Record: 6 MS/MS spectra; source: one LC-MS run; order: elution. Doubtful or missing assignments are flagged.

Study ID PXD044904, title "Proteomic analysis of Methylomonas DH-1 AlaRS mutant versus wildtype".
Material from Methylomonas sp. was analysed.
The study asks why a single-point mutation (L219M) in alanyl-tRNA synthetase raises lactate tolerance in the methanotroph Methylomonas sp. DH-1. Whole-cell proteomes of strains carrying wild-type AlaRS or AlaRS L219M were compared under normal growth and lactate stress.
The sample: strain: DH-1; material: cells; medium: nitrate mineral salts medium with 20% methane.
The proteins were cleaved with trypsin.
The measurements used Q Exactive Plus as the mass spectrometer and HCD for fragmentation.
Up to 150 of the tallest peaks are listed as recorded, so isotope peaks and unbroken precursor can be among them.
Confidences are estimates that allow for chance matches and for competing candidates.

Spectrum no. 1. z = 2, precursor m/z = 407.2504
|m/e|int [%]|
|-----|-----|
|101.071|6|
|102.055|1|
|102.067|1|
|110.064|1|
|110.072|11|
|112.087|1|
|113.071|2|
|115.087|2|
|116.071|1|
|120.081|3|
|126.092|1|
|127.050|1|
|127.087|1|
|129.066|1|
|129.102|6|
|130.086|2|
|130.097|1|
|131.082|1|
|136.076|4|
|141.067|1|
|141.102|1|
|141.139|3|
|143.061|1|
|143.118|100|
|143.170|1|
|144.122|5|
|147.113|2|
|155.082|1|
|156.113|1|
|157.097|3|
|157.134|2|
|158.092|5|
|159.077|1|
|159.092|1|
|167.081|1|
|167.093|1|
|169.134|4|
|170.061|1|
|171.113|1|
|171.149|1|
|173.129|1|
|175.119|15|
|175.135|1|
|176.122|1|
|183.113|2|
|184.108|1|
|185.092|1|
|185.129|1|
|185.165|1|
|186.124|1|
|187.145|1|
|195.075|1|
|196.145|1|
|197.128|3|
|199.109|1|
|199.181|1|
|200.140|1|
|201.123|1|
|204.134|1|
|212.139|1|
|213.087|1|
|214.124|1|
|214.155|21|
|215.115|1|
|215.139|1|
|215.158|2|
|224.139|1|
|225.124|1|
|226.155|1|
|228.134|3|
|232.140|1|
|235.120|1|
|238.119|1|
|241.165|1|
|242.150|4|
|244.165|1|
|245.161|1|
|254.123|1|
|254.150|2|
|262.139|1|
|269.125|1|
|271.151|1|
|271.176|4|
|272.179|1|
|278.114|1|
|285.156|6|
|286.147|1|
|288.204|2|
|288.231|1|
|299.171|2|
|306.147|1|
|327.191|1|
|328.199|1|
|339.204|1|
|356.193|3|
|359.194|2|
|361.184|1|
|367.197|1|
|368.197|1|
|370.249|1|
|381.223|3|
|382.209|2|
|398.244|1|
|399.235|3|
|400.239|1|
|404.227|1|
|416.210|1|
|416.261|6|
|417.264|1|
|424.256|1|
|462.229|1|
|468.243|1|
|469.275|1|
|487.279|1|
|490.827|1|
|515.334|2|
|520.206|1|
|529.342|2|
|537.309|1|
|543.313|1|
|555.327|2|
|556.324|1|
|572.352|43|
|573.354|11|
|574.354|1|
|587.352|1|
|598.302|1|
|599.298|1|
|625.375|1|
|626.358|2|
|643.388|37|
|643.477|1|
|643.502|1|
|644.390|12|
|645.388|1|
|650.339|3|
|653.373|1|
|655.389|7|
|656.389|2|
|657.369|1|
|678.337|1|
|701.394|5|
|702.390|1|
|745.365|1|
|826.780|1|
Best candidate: [+57.0215]-LAGVQIR
Confidence: 85%
Close rivals: none in contention
Molecular formula: C35H64N12O10
Precursor error: -0.7 ppm
Share of listed intensity explained: 72%
Bond coverage: 6 of 6
Peak labels: Q immonium (101.071), R-NH3 immonium (112.087), int AG (129.066), int GV-CO (129.102), a1 (143.118), a1 M+1 (144.122), int GV (157.097), y1-NH3 (158.092), b1 (171.113), y1 (175.119), y1 M+1 (176.122), int VQ-CO (200.140), a2 (214.155), a2 M+1 (215.158), b2-H2O (224.139), int VQ (228.134), b2 (242.150), a3 (271.176), a3 M+1 (272.179), int GVQ (285.156), y2 (288.204), b3 (299.171), int AGVQ (356.193), b4 (398.244), y3-NH3 (399.235), y3-NH3 M+1 (400.239), y3 (416.261), y3 M+1 (417.264), y4 (515.334), y5-NH3 (555.327), y5 (572.352), y5 M+1 (573.354), y5 M+2 (574.354), y6-NH3 (626.358), y6 (643.388), y6 M+1 (644.390), y6 M+2 (645.388)

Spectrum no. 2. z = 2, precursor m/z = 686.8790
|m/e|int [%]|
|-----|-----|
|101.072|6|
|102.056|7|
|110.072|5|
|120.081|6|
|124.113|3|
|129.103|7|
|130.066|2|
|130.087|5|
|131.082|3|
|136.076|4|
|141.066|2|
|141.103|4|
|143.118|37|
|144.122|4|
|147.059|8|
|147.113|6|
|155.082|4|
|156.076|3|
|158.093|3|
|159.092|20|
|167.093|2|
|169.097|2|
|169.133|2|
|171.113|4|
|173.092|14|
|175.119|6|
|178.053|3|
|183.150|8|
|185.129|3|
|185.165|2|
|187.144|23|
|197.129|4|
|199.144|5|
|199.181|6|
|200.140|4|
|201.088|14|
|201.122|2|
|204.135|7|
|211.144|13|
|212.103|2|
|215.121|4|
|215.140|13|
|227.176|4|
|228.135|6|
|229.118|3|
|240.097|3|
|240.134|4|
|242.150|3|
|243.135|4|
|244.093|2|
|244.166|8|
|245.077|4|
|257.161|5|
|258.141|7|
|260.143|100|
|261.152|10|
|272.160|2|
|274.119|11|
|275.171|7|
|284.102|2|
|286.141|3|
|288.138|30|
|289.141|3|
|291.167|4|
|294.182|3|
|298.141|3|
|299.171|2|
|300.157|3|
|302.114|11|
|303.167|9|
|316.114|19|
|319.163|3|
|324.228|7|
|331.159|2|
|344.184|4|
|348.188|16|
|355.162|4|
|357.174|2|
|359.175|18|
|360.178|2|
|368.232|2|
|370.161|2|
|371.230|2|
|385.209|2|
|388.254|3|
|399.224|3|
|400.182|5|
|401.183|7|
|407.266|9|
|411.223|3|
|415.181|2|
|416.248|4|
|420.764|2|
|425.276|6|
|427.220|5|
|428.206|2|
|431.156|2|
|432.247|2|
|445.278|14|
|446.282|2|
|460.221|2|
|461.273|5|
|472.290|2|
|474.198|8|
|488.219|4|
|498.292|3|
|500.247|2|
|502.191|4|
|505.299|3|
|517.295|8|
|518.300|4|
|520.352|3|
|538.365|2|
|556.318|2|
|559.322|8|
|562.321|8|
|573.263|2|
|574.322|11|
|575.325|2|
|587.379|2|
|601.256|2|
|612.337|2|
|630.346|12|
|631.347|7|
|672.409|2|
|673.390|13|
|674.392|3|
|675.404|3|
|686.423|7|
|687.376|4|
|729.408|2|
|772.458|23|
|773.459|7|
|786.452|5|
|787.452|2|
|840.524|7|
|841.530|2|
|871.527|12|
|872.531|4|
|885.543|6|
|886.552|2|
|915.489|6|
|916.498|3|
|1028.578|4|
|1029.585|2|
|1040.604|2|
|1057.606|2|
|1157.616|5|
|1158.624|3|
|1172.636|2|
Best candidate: TLELENISSPLR isolated at M+1
Confidence: 85%
Close rivals: none in contention
Molecular formula: C59H102N16O21
Share of listed intensity explained: 11%
Bond coverage: 8 of 11
Peak labels: E immonium (102.056), y1-NH3 (158.093), y1 (175.119), a2 (187.144), b2-H2O (197.129), b2 (215.140), b3 (344.184), y3-NH3 (368.232), y7-NH3++ (385.209), y4 (472.290), y5 (559.322), y6 (672.409), y7 (786.452), y7 M+1 (787.452), y8 (915.489), y8 M+1 (916.498), y9 (1028.578), y9 M+1 (1029.585), y10 (1157.616), y10 M+1 (1158.624)

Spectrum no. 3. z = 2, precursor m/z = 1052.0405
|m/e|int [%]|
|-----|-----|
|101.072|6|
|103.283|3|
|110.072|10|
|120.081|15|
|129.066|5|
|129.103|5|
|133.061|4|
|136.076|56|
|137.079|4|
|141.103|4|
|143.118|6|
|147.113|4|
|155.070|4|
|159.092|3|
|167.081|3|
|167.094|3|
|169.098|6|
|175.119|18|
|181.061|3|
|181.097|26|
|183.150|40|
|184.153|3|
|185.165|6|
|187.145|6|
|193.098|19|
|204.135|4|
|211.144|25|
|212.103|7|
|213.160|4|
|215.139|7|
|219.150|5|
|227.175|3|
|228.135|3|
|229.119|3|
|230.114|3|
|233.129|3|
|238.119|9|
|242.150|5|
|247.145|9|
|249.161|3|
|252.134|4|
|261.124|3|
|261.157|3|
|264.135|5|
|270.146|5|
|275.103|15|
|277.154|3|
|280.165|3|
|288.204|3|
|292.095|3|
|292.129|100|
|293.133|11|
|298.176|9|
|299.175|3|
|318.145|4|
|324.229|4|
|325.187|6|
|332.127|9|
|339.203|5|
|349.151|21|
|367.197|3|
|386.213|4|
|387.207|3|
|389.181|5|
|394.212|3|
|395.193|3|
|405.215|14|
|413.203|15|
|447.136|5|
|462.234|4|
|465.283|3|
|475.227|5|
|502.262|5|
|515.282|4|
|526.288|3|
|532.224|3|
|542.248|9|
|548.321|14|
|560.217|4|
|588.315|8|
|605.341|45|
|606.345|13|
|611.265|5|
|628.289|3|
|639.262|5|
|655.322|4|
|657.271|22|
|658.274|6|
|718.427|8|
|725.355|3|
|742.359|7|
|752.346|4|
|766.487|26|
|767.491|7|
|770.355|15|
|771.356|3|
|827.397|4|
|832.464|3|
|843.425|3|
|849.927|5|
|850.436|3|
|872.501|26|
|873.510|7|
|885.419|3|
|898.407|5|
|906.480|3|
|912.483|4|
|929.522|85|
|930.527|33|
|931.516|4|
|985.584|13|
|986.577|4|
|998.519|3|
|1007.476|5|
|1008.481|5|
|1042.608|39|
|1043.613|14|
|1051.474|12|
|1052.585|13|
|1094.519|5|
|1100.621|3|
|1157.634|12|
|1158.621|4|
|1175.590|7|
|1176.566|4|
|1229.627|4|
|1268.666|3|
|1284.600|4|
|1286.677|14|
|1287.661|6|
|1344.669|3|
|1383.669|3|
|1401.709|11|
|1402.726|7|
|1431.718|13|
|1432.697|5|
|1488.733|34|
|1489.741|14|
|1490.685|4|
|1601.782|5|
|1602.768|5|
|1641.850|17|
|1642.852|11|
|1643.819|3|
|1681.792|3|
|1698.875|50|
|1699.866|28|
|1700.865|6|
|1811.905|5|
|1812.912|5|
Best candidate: none found

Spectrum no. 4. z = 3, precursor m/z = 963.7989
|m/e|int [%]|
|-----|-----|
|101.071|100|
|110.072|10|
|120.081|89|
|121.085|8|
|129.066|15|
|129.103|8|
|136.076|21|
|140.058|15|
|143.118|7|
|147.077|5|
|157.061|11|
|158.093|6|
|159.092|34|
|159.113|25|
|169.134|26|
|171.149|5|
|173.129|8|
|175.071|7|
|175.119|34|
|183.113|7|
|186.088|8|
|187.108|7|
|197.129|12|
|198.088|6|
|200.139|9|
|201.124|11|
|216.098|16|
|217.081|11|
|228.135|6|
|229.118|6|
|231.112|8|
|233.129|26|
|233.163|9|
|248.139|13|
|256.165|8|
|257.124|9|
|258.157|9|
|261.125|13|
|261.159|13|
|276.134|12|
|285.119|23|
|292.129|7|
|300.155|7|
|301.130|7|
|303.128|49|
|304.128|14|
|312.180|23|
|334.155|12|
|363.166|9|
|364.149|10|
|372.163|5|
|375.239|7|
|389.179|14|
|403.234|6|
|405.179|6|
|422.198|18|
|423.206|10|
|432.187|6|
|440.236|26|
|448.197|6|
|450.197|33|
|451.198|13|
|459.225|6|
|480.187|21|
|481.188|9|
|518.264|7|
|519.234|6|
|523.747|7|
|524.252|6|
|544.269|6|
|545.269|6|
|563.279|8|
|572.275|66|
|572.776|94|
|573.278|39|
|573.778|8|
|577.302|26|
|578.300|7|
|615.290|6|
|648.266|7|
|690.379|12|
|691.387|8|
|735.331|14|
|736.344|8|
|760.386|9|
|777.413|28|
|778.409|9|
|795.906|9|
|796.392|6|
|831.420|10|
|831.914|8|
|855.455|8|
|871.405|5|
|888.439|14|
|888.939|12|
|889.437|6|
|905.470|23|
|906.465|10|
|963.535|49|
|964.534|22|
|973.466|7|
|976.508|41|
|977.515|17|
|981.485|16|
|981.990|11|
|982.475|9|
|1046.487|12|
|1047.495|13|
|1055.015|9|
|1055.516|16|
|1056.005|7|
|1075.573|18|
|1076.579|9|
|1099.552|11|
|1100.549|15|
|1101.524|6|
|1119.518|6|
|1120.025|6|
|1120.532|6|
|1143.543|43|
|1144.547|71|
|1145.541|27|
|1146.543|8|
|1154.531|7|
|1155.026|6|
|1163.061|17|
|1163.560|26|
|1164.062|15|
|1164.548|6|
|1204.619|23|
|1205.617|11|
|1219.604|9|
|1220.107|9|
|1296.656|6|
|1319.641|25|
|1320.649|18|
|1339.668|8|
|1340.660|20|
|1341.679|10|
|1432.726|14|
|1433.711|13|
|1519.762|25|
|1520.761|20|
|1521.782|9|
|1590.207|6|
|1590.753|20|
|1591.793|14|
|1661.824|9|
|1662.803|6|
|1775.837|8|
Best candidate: SSQFLSEFWNAASLDEVAQSLHQHR isolated at M+2
Confidence: 99%
Close rivals: none in contention
Molecular formula: C127H187N37O41
Share of listed intensity explained: 53%
Bond coverage: 22 of 24
Peak labels: Q immonium (101.071), H immonium (110.072), F immonium (120.081), F immonium M+1 (121.085), a2 (147.077), b2-H2O (157.061), y1-NH3 (158.093), W immonium (159.092), int LS-CO (173.129), b2 (175.071), y1 (175.119), int LS-H2O (183.113), int NA (186.088), int SQ-H2O (198.088), int LS (201.124), int SQ (216.098), int SE (217.081), int LD (229.118), int FL-CO (233.163), int QF-CO (248.139), int NAA (257.124), int FL (261.159), int QF (276.134), b3-H2O (285.119), int EVA (300.155), int WN (301.130), b3 (303.128), y2 (312.180), int FW (334.155), int SQF (363.166), int SEF (364.149), b4-H2O (432.187), y3 (440.236), int FWN (448.197), b4 (450.197), b4 M+1 (451.198), int FWNA (519.234), b5 (563.279), y4 (577.302), y4 M+1 (578.300), y5 (690.379), y5 M+1 (691.387), y13++ (760.386), y6 (777.413), y6 M+1 (778.409), y14++ (795.906), y15++ (831.420), y15++ M+1 (831.914), y16++ (888.439), y16++ M+1 (888.939), y16++ M+2 (889.437), y7 (905.470), y7 M+1 (906.465), y8 (976.508), y8 M+1 (977.515), y17++ (981.485), y17++ M+1 (981.990), y18++ (1055.015), y18++ M+1 (1055.516), y9 (1075.573), y9 M+1 (1076.579), y20-NH3++ (1154.531), y20-NH3++ M+1 (1155.026), y20++ (1163.061), y20++ M+1 (1163.560), y20++ M+2 (1164.062), y10 (1204.619), y10 M+1 (1205.617), y21++ (1219.604), y21++ M+1 (1220.107), y11 (1319.641), y11 M+1 (1320.649), y12 (1432.726), y13 (1519.762), y13 M+1 (1520.761), y15 (1661.824)

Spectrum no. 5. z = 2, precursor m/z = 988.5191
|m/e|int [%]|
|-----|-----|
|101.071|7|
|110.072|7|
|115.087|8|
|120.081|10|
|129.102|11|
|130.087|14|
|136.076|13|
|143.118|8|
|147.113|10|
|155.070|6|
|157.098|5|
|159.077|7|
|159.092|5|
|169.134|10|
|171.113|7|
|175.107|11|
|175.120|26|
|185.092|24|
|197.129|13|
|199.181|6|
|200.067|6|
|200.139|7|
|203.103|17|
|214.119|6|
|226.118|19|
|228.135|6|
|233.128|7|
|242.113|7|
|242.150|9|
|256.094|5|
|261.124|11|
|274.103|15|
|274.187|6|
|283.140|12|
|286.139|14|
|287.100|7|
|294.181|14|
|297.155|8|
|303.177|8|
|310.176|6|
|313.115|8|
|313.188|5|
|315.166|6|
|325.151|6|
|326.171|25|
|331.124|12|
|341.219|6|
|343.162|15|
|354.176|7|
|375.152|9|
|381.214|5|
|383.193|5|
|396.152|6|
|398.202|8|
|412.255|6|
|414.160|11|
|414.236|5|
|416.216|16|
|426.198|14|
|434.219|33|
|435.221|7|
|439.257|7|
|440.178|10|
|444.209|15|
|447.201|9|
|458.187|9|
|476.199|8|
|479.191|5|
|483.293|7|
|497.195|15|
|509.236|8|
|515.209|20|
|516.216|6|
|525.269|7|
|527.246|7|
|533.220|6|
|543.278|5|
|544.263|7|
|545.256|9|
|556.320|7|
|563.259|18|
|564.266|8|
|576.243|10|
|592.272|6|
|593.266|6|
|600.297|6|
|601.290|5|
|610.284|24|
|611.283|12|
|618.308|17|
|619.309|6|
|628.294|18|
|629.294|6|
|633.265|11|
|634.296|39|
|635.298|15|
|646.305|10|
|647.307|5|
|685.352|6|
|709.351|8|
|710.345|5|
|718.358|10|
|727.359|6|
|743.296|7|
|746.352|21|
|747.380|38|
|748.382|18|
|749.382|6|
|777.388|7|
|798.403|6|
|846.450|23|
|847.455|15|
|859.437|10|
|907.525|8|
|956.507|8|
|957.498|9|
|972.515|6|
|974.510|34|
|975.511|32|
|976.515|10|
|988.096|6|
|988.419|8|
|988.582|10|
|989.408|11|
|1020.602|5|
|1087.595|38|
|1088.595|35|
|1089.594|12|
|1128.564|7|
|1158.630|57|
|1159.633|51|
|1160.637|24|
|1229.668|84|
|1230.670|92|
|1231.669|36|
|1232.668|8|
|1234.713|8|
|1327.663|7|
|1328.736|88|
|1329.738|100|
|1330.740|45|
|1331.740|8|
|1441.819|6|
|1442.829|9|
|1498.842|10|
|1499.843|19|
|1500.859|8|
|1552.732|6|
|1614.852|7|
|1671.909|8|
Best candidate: TTTGDGIVAALQVLAEMQR isolated at M+2
Confidence: 99%
Close rivals: none in contention
Molecular formula: C83H144N24O29S
Share of listed intensity explained: 66%
Bond coverage: 15 of 18
Peak labels: Q immonium (101.071), int GI-CO (143.118), int TG (159.077), int GI (171.113), a2 (175.107), y1 (175.120), b2-H2O (185.092), int QV-CO (200.139), b2 (203.103), int QV (228.135), int LQ (242.150), int TGD-H2O (256.094), int TGD (274.103), b3-H2O (286.139), y2 (303.177), int ALQ (313.188), int TGDG (331.124), int LQV (341.219), b4-H2O (343.162), int TTGD (375.152), int ALQV (412.255), y3 (434.219), y3 M+1 (435.221), b5-H2O (458.187), b5 (476.199), b6-H2O (515.209), b6-H2O M+1 (516.216), b6 (533.220), y4-H2O (545.256), y4 (563.259), y4 M+1 (564.266), a7 (618.308), a7 M+1 (619.309), b7-H2O (628.294), b7-H2O M+1 (629.294), y5 (634.296), y5 M+1 (635.298), b7 (646.305), b7 M+1 (647.307), b8-H2O (727.359), y6 (747.380), y6 M+1 (748.382), y6 M+2 (749.382), b9-H2O (798.403), y7 (846.450), y7 M+1 (847.455), y8-H2O (956.507), y8 (974.510), y8 M+1 (975.511), y8 M+2 (976.515), y9 (1087.595), y9 M+1 (1088.595), y9 M+2 (1089.594), y10 (1158.630), y10 M+1 (1159.633), y10 M+2 (1160.637), y11 (1229.668), y11 M+1 (1230.670), y11 M+2 (1231.669), y11 M+3 (1232.668), y12 (1328.736), y12 M+1 (1329.738), y12 M+2 (1330.740), y12 M+3 (1331.740), y13 (1441.819), y13 M+1 (1442.829), y14 (1498.842), y14 M+1 (1499.843), y14 M+2 (1500.859)

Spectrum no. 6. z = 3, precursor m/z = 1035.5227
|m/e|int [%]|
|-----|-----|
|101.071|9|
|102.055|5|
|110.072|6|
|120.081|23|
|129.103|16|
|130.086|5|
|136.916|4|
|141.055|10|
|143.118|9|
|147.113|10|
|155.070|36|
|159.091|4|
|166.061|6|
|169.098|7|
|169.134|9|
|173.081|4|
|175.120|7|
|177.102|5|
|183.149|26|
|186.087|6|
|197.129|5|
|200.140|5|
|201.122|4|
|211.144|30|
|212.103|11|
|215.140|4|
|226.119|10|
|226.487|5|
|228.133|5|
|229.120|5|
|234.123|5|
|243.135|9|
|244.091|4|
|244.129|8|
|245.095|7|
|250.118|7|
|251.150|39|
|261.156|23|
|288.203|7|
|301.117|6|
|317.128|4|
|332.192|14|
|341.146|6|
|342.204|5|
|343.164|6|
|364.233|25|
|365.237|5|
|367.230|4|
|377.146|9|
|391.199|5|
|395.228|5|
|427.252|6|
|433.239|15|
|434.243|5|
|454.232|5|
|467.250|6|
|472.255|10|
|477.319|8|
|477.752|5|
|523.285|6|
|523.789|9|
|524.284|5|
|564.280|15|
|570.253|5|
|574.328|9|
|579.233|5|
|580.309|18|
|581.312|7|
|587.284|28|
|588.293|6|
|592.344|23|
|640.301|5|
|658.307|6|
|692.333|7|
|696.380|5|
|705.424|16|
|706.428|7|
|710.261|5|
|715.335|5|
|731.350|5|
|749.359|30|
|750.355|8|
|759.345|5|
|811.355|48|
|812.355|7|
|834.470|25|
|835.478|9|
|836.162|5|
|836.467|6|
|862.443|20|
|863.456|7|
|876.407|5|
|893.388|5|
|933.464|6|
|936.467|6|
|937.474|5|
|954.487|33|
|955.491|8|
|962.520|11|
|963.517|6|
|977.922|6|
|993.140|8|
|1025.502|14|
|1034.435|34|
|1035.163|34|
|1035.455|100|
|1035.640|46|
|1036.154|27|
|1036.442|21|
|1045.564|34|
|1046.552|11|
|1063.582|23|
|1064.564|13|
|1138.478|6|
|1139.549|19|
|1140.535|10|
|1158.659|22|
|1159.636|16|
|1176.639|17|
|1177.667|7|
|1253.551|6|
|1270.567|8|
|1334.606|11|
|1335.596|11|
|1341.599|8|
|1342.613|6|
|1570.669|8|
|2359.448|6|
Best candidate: IHIIDLEQTLPLFNDAMNYLGQMTANK isolated at M+1
Confidence: 75%
Close rivals: IHIIDLEQTLPLFN[+0.9840]DAMNYLGQMTANK (confidence 20%)
Either deamidation, or the instrument picked a heavier isotope.
Peak labels under the best match: Q immonium (101.071), E immonium (102.055), H immonium (110.072), F immonium (120.081), y1-H2O (129.103), y1-NH3 (130.086), y1 (147.113), int LP-CO (183.149), int GQ (186.087), int TL-H2O (197.129), int ID-CO (201.122), int LP (211.144), int TL (215.140), int ID (229.120), int LE (243.135), y2-NH3 (244.129), b2 (251.150), y2 (261.156), int AMN (317.128), y3 (332.192), int IID (342.204), b3 (364.233), b3 M+1 (365.237), int FND (377.146), int NYL (391.199), y4 (433.239), y4 M+1 (434.243), int PLFN (472.255), b4 (477.319), b9-H2O++ (523.285), b9-H2O++ M+1 (523.789), y5 (564.280), b5-H2O (574.328), int PLFND (587.284), b5 (592.344), y6 (692.333), b6 (705.424), b6 M+1 (706.428), y7-H2O (731.350), y7 (749.359), b7 (834.470), b7 M+1 (835.478), y8 (862.443), b8 (962.520), b8 M+1 (963.517), y9 (1025.502), b9-H2O (1045.564), b9-NH3 (1046.552), b9 (1063.582), y10 (1139.549), b10-H2O (1158.659), b10-NH3 (1159.636), b10 (1176.639), y11-NH3 (1253.551), y11 (1270.567), y14 (1570.669)